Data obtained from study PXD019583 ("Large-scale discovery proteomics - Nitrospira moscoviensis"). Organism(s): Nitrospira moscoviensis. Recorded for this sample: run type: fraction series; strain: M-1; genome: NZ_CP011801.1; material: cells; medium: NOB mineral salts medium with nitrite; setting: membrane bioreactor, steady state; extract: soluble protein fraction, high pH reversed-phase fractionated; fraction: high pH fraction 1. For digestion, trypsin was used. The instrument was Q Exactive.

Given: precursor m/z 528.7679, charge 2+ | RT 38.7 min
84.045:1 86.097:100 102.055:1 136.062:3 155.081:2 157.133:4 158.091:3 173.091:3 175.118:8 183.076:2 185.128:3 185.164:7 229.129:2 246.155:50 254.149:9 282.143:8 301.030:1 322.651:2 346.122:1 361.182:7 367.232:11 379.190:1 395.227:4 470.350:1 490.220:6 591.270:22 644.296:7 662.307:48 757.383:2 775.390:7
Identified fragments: 175.118 = y1 +R; 246.155 = y2 +A; 361.182 = y3 +D; 490.220 = y4 +E; 591.270 = y5 +T; 662.307 = y6 +A; 775.390 = y7 +I; 183.076 = b2 +(pyro)-QA; 282.143 = b3 +V; 395.227 = b4 +I; 158.091 = y1-NH3; 229.129 = y2-NH3; 644.296 = y6-H2O; 322.651 = y6-H2O++; 757.383 = y7-H2O; 379.190 = y7-H2O++; 84.045 = a1; 155.081 = a2; 254.149 = a3; 367.232 = a4; 157.133 = internal-IA-CO; 173.091 = internal-AT; 185.128 = internal-IA; 346.122 = internal-TED; 86.097 = imm. L/I; 102.055 = imm. E
Sequence: (pyro)-QAVIATEDAR
Posterior probability: 0.99
Mods: cyclisation to pyroglutamate on the N-terminus; Molecular formula: C44H73N13O17; Intensity explained: 96%; Bonds covered: 8 of 9; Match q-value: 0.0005; Protein: Penicillin-binding protein 1A (mrcA, A0A0K2GID9); Position in protein: 97-106; Protein's organism: Nitrospira moscoviensis; Observed mass: 1055.521 Da; Residues whose order the peaks leave open: Q1-A2